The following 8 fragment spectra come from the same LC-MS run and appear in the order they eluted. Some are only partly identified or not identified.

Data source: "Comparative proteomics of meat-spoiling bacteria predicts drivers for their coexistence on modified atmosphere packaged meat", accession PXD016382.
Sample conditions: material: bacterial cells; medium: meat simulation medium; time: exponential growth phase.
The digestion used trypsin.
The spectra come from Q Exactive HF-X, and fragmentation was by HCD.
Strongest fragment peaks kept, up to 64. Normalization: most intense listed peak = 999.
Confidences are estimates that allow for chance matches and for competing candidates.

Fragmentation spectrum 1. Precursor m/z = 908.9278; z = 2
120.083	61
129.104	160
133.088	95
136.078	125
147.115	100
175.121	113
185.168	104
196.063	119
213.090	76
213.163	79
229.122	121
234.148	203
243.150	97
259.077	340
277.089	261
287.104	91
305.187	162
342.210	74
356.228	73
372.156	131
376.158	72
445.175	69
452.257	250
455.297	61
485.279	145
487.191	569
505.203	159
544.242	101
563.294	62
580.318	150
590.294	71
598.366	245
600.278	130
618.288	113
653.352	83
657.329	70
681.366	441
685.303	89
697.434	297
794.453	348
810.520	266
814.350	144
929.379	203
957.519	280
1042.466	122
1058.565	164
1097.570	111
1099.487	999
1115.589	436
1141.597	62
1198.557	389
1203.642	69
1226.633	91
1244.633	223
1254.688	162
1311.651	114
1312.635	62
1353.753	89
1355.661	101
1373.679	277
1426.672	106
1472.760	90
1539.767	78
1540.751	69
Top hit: EM(ox)LDLVGLDESYMER isolated at M+1 (confident, 99%)
Bond coverage: 10 of 14
Peak identities:
120.083	61	none
129.104	160	none
133.088	95	none
136.078	125	immonium Y
147.115	100	none
175.121	113	y1
185.168	104	none
196.063	119	none
213.090	76	b2-CH4SO
213.163	79	none
229.122	121	none
234.148	203	none
243.150	97	none
259.077	340	b2-H2O
277.089	261	b2
287.104	91	none
305.187	162	none
342.210	74	int. LDL
356.228	73	none
372.156	131	none
376.158	72	int. M(ox)LD
445.175	69	none
452.257	250	none
455.297	61	none
485.279	145	none
487.191	569	b4-H2O
505.203	159	b4
544.242	101	none
563.294	62	none
580.318	150	none
590.294	71	a5
598.366	245	none
600.278	130	b5-H2O
618.288	113	b5
653.352	83	none
657.329	70	none
681.366	441	none
685.303	89	y5
697.434	297	none
794.453	348	none
810.520	266	none
814.350	144	y6
929.379	203	y7
957.519	280	none
1042.466	122	y8
1058.565	164	none
1097.570	111	none
1099.487	999	y9
1115.589	436	none
1141.597	62	none
1198.557	389	y10
1203.642	69	none
1226.633	91	none
1244.633	223	none
1254.688	162	none
1311.651	114	y11
1312.635	62	none
1353.753	89	none
1355.661	101	none
1373.679	277	none
1426.672	106	y12
1472.760	90	none
1539.767	78	y13
1540.751	69	none

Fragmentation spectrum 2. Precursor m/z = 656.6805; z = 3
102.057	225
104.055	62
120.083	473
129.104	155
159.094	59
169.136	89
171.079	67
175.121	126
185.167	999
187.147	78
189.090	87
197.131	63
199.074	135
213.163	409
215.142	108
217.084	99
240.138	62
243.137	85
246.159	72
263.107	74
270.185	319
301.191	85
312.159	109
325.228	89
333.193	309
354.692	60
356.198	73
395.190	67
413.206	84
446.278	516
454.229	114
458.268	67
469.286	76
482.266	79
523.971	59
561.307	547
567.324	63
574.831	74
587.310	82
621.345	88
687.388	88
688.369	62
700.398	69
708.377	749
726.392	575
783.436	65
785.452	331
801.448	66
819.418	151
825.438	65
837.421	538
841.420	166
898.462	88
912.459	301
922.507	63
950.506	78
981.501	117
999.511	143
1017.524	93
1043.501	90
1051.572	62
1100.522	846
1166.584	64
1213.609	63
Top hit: ESLTEKLDTLEFDLSAR isolated at M+1 (confident, 99%)
Bond coverage: 10 of 16
Peak identities:
102.057	225	a1
104.055	62	none
120.083	473	immonium F
129.104	155	none
159.094	59	none
169.136	89	none
171.079	67	none
175.121	126	y1
185.167	999	none
187.147	78	int. LT-CO
189.090	87	a2
197.131	63	int. LT-H2O
199.074	135	b2-H2O
213.163	409	none
215.142	108	int. LT
217.084	99	b2
240.138	62	none
243.137	85	int. LE
246.159	72	y2
263.107	74	int. FD
270.185	319	none
301.191	85	none
312.159	109	b3-H2O
325.228	89	none
333.193	309	y3
354.692	60	y6++
356.198	73	none
395.190	67	none
413.206	84	b4-H2O
446.278	516	y4
454.229	114	none
458.268	67	int. KLDT
469.286	76	none
482.266	79	none
523.971	59	none
561.307	547	y5
567.324	63	none
574.831	74	none
587.310	82	none
621.345	88	none
687.388	88	none
688.369	62	none
700.398	69	none
708.377	749	y6
726.392	575	none
783.436	65	b7-H2O
785.452	331	none
801.448	66	b7
819.418	151	none
825.438	65	none
837.421	538	y7
841.420	166	none
898.462	88	b8-H2O
912.459	301	none
922.507	63	none
950.506	78	y8
981.501	117	none
999.511	143	b9-H2O
1017.524	93	b9
1043.501	90	none
1051.572	62	none
1100.522	846	none
1166.584	64	y10
1213.609	63	none

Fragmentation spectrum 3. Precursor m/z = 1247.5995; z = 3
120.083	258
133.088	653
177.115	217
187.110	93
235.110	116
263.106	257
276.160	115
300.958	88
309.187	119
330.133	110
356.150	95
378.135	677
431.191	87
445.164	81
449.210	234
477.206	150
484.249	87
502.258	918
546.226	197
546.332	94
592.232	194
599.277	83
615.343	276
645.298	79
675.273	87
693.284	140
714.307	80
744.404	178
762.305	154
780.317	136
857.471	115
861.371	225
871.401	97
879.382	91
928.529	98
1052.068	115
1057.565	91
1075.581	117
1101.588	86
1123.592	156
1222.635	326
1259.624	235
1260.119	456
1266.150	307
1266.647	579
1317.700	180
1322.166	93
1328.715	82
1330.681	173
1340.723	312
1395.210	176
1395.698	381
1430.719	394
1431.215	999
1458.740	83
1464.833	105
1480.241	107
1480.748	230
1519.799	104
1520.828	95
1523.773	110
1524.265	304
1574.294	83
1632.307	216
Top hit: FDDVDTSVAEESPEDLNYRVEGTLEAIELPEEK isolated at M+2 (probable, 90%)
Bond coverage: 17 of 32
Peak identities:
120.083	258	immonium F
133.088	653	none
177.115	217	none
187.110	93	none
235.110	116	a2
263.106	257	b2
276.160	115	y2
300.958	88	none
309.187	119	none
330.133	110	int. DDV
356.150	95	int. PEE
378.135	677	b3
431.191	87	none
445.164	81	int. DDVD
449.210	234	a4
477.206	150	b4
484.249	87	y4-H2O
502.258	918	y4
546.226	197	none
546.332	94	none
592.232	194	b5
599.277	83	none
615.343	276	y5
645.298	79	none
675.273	87	b6-H2O
693.284	140	b6
714.307	80	none
744.404	178	none
762.305	154	b7-H2O
780.317	136	b7
857.471	115	y7
861.371	225	b8-H2O
871.401	97	none
879.382	91	b8
928.529	98	none
1052.068	115	y18++
1057.565	91	y9
1075.581	117	none
1101.588	86	none
1123.592	156	none
1222.635	326	y21++
1259.624	235	none
1260.119	456	none
1266.150	307	y22++
1266.647	579	y22++ M+1
1317.700	180	none
1322.166	93	y23-NH3++
1328.715	82	y12
1330.681	173	y23++
1340.723	312	none
1395.210	176	none
1395.698	381	none
1430.719	394	y25++
1431.215	999	y25++ M+1
1458.740	83	none
1464.833	105	none
1480.241	107	y26++
1480.748	230	y26++ M+1
1519.799	104	none
1520.828	95	none
1523.773	110	y27++
1524.265	304	y27++ M+1
1574.294	83	y28++
1632.307	216	none

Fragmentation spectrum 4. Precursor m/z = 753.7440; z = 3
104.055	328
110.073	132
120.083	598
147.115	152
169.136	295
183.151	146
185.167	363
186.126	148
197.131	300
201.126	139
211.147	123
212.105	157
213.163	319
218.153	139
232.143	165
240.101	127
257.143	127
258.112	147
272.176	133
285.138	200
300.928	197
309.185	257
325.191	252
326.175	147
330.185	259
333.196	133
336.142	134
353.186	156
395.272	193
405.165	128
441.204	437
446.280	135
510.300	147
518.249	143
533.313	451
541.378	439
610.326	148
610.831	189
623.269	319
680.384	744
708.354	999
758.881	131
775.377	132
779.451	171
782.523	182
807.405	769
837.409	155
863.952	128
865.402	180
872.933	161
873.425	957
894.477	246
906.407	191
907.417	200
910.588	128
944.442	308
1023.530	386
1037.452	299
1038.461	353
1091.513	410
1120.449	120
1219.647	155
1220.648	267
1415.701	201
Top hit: EQIIDEIVADQAQLQPILAK with an aluminium ion in place of three protons (+23.958 Da) (unlocalised) (possible, 40%); else none of these (possible, 60%)
Peak identities:
104.055	328	none
110.073	132	none
120.083	598	none
147.115	152	y1
169.136	295	none
183.151	146	none
185.167	363	none
186.126	148	none
197.131	300	none
201.126	139	y2-NH3
211.147	123	none
212.105	157	none
213.163	319	none
218.153	139	y2
232.143	165	none
240.101	127	b2-H2O
257.143	127	none
258.112	147	b2
272.176	133	none
285.138	200	none
300.928	197	none
309.185	257	none
325.191	252	none
326.175	147	none
330.185	259	none
333.196	133	none
336.142	134	none
353.186	156	b3-H2O
395.272	193	none
405.165	128	none
441.204	437	none
446.280	135	none
510.300	147	none
518.249	143	none
533.313	451	none
541.378	439	y5
610.326	148	none
610.831	189	none
623.269	319	b5
680.384	744	none
708.354	999	none
758.881	131	none
775.377	132	none
779.451	171	none
782.523	182	y7
807.405	769	none
837.409	155	a7
863.952	128	none
865.402	180	b7
872.933	161	none
873.425	957	none
894.477	246	none
906.407	191	none
907.417	200	none
910.588	128	y8
944.442	308	none
1023.530	386	none
1037.452	299	none
1038.461	353	none
1091.513	410	none
1120.449	120	none
1219.647	155	none
1220.648	267	none
1415.701	201	none

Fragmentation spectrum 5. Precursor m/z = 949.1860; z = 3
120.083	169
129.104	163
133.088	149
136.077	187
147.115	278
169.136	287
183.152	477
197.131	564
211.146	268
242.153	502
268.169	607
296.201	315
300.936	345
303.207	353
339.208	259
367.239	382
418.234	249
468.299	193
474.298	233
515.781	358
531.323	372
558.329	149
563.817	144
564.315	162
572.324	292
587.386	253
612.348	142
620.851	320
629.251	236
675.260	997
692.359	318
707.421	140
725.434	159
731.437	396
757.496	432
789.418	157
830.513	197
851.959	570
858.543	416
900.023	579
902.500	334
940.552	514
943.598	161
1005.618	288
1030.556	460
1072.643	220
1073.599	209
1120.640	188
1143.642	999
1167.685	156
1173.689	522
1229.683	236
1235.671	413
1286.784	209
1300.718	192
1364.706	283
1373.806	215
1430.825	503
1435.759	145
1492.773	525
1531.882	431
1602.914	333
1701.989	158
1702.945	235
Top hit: LQANAH(cam)PIQLPIGAEDDFTGIIDLVK (likely, 70%); else none of these (unlikely, 30%)
Peak identities:
120.083	169	immonium F
129.104	163	y1-H2O
133.088	149	none
136.077	187	none
147.115	278	y1
169.136	287	none
183.152	477	none
197.131	564	none
211.146	268	none
242.153	502	b2
268.169	607	int. PIG
296.201	315	none
300.936	345	none
303.207	353	none
339.208	259	int. PIQ
367.239	382	none
418.234	249	none
468.299	193	none
474.298	233	y4
515.781	358	b9++
531.323	372	none
558.329	149	none
563.817	144	b10-NH3++
564.315	162	b10-NH3++ M+1
572.324	292	b10++
587.386	253	y5
612.348	142	none
620.851	320	b11++
629.251	236	none
675.260	997	none
692.359	318	b6
707.421	140	none
725.434	159	none
731.437	396	none
757.496	432	y7
789.418	157	b7
830.513	197	none
851.959	570	y16++
858.543	416	y8
900.023	579	none
902.500	334	b8
940.552	514	none
943.598	161	none
1005.618	288	y9
1030.556	460	b9
1072.643	220	none
1073.599	209	none
1120.640	188	y10
1143.642	999	b10
1167.685	156	none
1173.689	522	none
1229.683	236	none
1235.671	413	y11
1286.784	209	none
1300.718	192	none
1364.706	283	y12
1373.806	215	none
1430.825	503	none
1435.759	145	y13
1492.773	525	y14
1531.882	431	none
1602.914	333	none
1701.989	158	none
1702.945	235	none

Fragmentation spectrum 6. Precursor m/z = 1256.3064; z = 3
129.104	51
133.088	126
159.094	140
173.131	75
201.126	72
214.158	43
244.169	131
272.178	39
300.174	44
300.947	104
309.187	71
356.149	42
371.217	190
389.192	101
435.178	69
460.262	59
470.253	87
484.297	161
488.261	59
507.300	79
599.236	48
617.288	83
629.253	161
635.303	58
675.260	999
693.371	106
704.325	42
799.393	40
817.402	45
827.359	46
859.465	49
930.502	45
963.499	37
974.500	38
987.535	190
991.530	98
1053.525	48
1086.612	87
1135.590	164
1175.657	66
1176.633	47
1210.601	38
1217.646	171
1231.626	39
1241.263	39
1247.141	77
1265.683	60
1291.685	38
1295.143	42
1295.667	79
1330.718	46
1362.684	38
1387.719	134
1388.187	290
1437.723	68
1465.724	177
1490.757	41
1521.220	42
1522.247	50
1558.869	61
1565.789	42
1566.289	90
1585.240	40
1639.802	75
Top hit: SIMGVM(ox)SLGVGQGADVVITAEGADEADAINAIADTMKK isolated at M+2 (possible, 55%); else SIMGVM(ox)SLGVGQ(deam)GADVVITAEGADEADAINAIADTMKK isolated at M+1 (unlikely, 35%)
Peak identities (first sequence):
129.104	51	y1-H2O
133.088	126	none
159.094	140	none
173.131	75	a2
201.126	72	b2
214.158	43	none
244.169	131	none
272.178	39	none
300.174	44	none
300.947	104	none
309.187	71	none
356.149	42	none
371.217	190	none
389.192	101	b4
435.178	69	int. MGVM(ox)
460.262	59	a5
470.253	87	b5-H2O
484.297	161	none
488.261	59	b5
507.300	79	y4
599.236	48	none
617.288	83	b6-H2O
629.253	161	none
635.303	58	b6
675.260	999	none
693.371	106	y6
704.325	42	b7-H2O
799.393	40	none
817.402	45	b8-H2O
827.359	46	none
859.465	49	y8-H2O
930.502	45	none
963.499	37	none
974.500	38	y9-NH3
987.535	190	none
991.530	98	y9
1053.525	48	none
1086.612	87	y10-H2O
1135.590	164	none
1175.657	66	y11
1176.633	47	none
1210.601	38	none
1217.646	171	none
1231.626	39	none
1241.263	39	none
1247.141	77	none
1265.683	60	none
1291.685	38	none
1295.143	42	y26++
1295.667	79	none
1330.718	46	none
1362.684	38	none
1387.719	134	none
1388.187	290	none
1437.723	68	none
1465.724	177	y30++
1490.757	41	y14
1521.220	42	none
1522.247	50	y31++
1558.869	61	none
1565.789	42	y32++
1566.289	90	y32++ M+1
1585.240	40	none
1639.802	75	none

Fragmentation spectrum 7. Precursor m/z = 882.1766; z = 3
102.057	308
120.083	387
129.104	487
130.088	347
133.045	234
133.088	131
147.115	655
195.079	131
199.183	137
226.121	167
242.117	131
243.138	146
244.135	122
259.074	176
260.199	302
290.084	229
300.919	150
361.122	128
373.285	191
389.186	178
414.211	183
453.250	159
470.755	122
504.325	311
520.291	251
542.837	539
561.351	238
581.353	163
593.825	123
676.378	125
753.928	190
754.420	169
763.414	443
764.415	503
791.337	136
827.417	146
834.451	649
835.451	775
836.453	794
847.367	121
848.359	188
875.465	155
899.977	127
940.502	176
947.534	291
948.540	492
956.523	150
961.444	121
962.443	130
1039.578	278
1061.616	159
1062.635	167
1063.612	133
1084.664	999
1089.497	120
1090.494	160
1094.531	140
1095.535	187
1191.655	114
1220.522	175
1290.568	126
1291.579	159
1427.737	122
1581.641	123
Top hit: LPNNLQM(ox)LVFSATIPQNLKPFLK isolated at M+2 (probable, 90%)
Bond coverage: 7 of 22
Peak identities:
102.057	308	none
120.083	387	immonium F
129.104	487	y1-H2O
130.088	347	y1-NH3
133.045	234	none
133.088	131	none
147.115	655	y1
195.079	131	none
199.183	137	none
226.121	167	none
242.117	131	none
243.138	146	none
244.135	122	none
259.074	176	none
260.199	302	y2
290.084	229	none
300.919	150	none
361.122	128	none
373.285	191	none
389.186	178	none
414.211	183	none
453.250	159	int. IPQN
470.755	122	none
504.325	311	y4
520.291	251	none
542.837	539	y9++
561.351	238	none
581.353	163	none
593.825	123	none
676.378	125	none
753.928	190	none
754.420	169	none
763.414	443	b7-CH4SO
764.415	503	b7-CH4SO M+1
791.337	136	none
827.417	146	b7
834.451	649	none
835.451	775	none
836.453	794	none
847.367	121	none
848.359	188	none
875.465	155	none
899.977	127	none
940.502	176	b8
947.534	291	none
948.540	492	none
956.523	150	none
961.444	121	none
962.443	130	none
1039.578	278	b9
1061.616	159	none
1062.635	167	none
1063.612	133	none
1084.664	999	y9
1089.497	120	none
1090.494	160	none
1094.531	140	none
1095.535	187	none
1191.655	114	none
1220.522	175	none
1290.568	126	none
1291.579	159	none
1427.737	122	none
1581.641	123	none

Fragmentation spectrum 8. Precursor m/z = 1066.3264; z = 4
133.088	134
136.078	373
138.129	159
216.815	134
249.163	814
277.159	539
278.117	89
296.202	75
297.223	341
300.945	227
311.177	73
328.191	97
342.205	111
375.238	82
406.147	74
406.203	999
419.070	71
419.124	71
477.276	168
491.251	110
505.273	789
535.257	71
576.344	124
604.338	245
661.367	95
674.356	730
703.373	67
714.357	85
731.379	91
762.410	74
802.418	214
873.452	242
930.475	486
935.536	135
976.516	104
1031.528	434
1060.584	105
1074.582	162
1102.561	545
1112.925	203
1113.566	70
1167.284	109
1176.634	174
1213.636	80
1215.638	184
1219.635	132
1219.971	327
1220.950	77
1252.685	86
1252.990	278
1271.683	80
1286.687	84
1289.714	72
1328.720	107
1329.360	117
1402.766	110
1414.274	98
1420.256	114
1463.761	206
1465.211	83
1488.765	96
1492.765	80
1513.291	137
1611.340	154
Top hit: YIEVVGTYNPVVSPAEVKVEEEKVLSWLATGAQPSDTVR isolated at M+2 (probable, 95%)
Bond coverage: 20 of 38
Peak identities:
133.088	134	none
136.078	373	immonium Y
138.129	159	none
216.815	134	none
249.163	814	a2
277.159	539	b2
278.117	89	int. YN
296.202	75	int. PVV
297.223	341	none
300.945	227	none
311.177	73	none
328.191	97	int. EVV
342.205	111	int. IEV
375.238	82	y3
406.147	74	none
406.203	999	b3
419.070	71	none
419.124	71	none
477.276	168	a4
491.251	110	none
505.273	789	b4
535.257	71	none
576.344	124	a5
604.338	245	b5
661.367	95	b6
674.356	730	y6
703.373	67	none
714.357	85	none
731.379	91	none
762.410	74	b7
802.418	214	y7
873.452	242	y8
930.475	486	y9
935.536	135	none
976.516	104	none
1031.528	434	y10
1060.584	105	none
1074.582	162	y30+++
1102.561	545	y11
1112.925	203	none
1113.566	70	none
1167.284	109	none
1176.634	174	none
1213.636	80	y22-NH3++
1215.638	184	y12
1219.635	132	y34+++
1219.971	327	y34+++ M+1
1220.950	77	none
1252.685	86	y35+++
1252.990	278	none
1271.683	80	y23++
1286.687	84	none
1289.714	72	none
1328.720	107	y37+++
1329.360	117	none
1402.766	110	none
1414.274	98	none
1420.256	114	y26++
1463.761	206	y27++
1465.211	83	none
1488.765	96	y14
1492.765	80	none
1513.291	137	y28++
1611.340	154	y30++